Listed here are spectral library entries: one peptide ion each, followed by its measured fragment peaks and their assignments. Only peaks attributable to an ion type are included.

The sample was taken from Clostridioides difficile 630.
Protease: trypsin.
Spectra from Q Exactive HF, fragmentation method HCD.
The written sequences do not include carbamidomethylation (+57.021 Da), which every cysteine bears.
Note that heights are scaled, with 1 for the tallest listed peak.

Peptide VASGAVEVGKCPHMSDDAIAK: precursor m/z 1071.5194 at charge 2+
(129.101,0.223) = y_1-18,
(147.112,0.151) = y_1,
(218.150,0.301) = y_2,
(287.134,0.130) = ASGA internal,
(315.166,0.168) = b_4,
(358.211,0.162) = a_5,
(386.203,0.572) = b_5,
(402.271,0.215) = y_4,
(485.278,0.217) = b_6,
(517.298,0.141) = y_5,
(586.314,0.169) = a_7,
(596.306,0.153) = b_7-18,
(614.312,0.575) = b_7,
(713.389,0.163) = b_8,
(719.354,0.201) = y_7,
(829.384,0.201) = y_15^2,
(850.398,0.210) = y_8,
(870.875,0.177) = b_17^2,
(962.949,0.214) = b_19^2,
(1084.502,0.747) = y_10,
(1244.542,0.481) = y_11,
(1429.647,1.000) = y_13,
(1528.740,0.246) = y_14,
(1657.760,0.270) = y_15
Estimated probability: 99%

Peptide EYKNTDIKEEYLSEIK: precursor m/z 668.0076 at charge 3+
(102.056,0.043) = a_1,
(129.103,1.000) = y_1-18,
(130.087,0.122) = y_1-17,
(136.076,0.181) = imm Y,
(147.113,0.228) = y_1,
(242.186,0.096) = y_2-18,
(260.197,0.127) = y_2,
(265.119,0.120) = a_2,
(275.103,0.042) = b_2-18,
(371.228,0.072) = y_3-18,
(476.273,0.069) = y_4,
(517.240,0.037) = b_4-18,
(569.805,0.068) = y_9^2,
(589.359,0.048) = y_5,
(626.343,0.039) = y_10^2,
(626.848,0.040) = y_10^2 13C,
(662.334,0.044) = precursor-17^3,
(733.316,0.104) = b_6-18,
(751.320,0.062) = b_6,
(752.432,0.081) = y_6,
(846.401,0.046) = b_7-18,
(881.462,0.087) = y_7,
(964.507,0.059) = a_8,
(992.497,0.038) = b_8,
(1010.506,0.193) = y_8,
(1138.595,0.045) = y_9,
(1139.600,0.046) = y_9 13C
Estimated probability: 99%